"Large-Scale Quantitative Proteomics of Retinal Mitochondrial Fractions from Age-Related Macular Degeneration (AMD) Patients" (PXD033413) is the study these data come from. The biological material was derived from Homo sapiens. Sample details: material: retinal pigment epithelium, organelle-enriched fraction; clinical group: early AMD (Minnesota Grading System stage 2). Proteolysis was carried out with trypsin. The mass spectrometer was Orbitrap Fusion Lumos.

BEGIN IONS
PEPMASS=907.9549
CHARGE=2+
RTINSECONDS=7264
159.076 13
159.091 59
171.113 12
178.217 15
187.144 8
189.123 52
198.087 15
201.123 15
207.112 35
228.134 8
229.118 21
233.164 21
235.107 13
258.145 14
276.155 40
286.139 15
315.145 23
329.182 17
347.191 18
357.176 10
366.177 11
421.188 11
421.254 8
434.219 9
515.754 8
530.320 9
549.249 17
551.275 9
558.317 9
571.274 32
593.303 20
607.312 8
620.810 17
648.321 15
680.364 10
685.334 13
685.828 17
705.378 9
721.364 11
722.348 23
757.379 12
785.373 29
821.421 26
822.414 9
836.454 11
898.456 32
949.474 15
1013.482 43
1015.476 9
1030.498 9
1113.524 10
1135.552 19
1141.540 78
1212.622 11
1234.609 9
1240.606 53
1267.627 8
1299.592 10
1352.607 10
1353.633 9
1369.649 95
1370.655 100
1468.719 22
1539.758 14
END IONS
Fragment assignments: 189.12 (y2 +GL), 276.16 (y3 +S), 347.19 (y4 +A), 235.11 (b2 +AY), 421.19 (b3 +W), 549.25 (b4 +Q), 648.32 (b5 +V), 785.37 (b6 +H), 898.46 (b7 +L), 1013.48 (b8 +D), 1141.54 (b9 +Q), 571.27 (b9 2+), 1240.61 (b10 +V), 620.81 (b10 2+), 1369.65 (b11 +E), 685.33 (b11 2+), 1468.72 (b12 +V), 1539.76 (b13 +A), 171.11 (y2-H2O), 258.15 (y3-H2O), 329.18 (y4-H2O), 207.11 (a2), 757.38 (a6), 1212.62 (a10), 159.08 (int AS), 201.12 (int LD-CO), 228.13 (int QV), 229.12 (int LD), 315.15 (int WQ), 357.18 (int LDQ), 366.18 (int HLD), 551.28 (int WQVH), 159.09 (immonium W), 1370.66 (b11 isotope)
Possible peptides:
* AYWQVHLDQVEVASGL	0.99
Modified residues: none
Monoisotopic mass: 1813.8999 Da
Precursor error: -2.6 ppm
Bond coverage: 13 of 15
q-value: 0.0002
Cleavage: one end was not made by the enzyme
Residues the ladder does not order: A1-Y2, G15-L16